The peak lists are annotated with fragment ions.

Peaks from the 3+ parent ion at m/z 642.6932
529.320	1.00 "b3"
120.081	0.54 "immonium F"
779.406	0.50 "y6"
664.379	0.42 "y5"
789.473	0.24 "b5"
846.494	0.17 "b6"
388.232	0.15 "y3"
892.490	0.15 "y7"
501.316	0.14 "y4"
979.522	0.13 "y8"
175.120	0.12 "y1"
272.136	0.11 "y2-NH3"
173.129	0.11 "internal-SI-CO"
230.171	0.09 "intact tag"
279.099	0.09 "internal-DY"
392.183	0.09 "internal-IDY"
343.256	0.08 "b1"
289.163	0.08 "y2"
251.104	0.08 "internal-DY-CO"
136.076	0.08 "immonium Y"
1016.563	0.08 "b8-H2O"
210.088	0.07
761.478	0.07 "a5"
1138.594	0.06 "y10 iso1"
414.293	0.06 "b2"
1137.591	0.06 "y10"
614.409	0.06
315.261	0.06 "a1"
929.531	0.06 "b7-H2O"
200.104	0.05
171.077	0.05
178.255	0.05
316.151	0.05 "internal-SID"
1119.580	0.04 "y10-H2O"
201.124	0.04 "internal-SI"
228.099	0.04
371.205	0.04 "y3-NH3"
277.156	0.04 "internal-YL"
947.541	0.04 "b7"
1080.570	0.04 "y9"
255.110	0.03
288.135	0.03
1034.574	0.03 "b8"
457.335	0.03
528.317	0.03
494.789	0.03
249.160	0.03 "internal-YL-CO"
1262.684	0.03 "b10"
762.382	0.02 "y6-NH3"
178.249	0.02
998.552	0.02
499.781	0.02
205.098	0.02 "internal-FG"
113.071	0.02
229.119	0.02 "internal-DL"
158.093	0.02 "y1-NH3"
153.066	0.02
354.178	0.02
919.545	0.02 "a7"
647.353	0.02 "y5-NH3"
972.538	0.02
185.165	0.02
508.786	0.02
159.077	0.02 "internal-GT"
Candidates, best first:
1) (tmt)-IADLFGTSIDYLVNR (prob. 0.99)
Theoretical neutral mass: 1925.0461 Da; Mass error: +6.0 ppm; Bonds covered: 13 of 14; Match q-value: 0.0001; Protein match: Transcriptional regulator, XRE family (Dhaf_0599, B8FV19); Location: 48-62

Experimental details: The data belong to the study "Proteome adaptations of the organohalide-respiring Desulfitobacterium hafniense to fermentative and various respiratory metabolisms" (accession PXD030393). The sample comes from Desulfitobacterium hafniense DCB-2. Protein digestion was performed with trypsin. Instrument used: Orbitrap Fusion Lumos. Fragmentation used: HCD.